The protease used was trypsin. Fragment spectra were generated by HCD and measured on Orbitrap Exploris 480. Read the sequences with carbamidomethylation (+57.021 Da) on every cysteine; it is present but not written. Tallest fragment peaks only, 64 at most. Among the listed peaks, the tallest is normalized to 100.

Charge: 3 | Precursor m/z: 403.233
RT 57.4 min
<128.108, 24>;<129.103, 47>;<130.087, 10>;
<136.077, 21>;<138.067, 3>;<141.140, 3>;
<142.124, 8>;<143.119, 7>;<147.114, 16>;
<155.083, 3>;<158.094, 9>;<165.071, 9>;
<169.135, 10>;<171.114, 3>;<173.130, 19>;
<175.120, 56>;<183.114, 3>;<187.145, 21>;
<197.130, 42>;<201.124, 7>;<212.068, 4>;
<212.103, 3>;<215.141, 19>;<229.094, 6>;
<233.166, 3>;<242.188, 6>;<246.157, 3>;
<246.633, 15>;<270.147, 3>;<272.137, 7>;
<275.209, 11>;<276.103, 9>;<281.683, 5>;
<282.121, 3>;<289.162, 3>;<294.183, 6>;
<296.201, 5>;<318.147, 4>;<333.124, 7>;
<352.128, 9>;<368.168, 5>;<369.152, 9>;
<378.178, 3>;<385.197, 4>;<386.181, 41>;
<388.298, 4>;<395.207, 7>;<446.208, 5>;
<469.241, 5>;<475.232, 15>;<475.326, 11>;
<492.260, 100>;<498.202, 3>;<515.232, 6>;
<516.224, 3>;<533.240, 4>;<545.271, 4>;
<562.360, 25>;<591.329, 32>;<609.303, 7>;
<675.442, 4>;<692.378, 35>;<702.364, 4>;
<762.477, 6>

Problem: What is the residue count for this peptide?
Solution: It contains 11 residues.

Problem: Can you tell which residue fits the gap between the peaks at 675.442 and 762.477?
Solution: That is a gap of 87.035, so it matches serine (S) (residue mass 87.032).

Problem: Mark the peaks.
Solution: 129.103 y1-H2O, 130.087 y1-NH3, 147.114 y1, 212.103 b2-CH4SO, 275.209 y2, 276.103 b2, 281.683 y5++, 333.124 b3, 388.298 y3, 446.208 b4, 469.241 b5-CH4SO, 475.326 y4, 515.232 b5-H2O, 533.240 b5, 562.360 y5, 675.442 y6, 762.477 y7

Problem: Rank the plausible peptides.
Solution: {"M(+15.99)QGLSLSSLKK": "99%"}

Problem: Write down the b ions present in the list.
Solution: b2, b3, b4 and b5.

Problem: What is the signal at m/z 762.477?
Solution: The peak at m/z 762.477 is assigned to y7, which represents the last 7 residues (SLSSLKK), charge 1+.

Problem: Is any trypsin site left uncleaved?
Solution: Yes, 1; the enzyme did not cut after K10.

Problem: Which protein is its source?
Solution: Uncharacterized protein (A0A8R1WJQ3), residues 1 to 11; the same sequence is also encoded elsewhere (other genes: 1).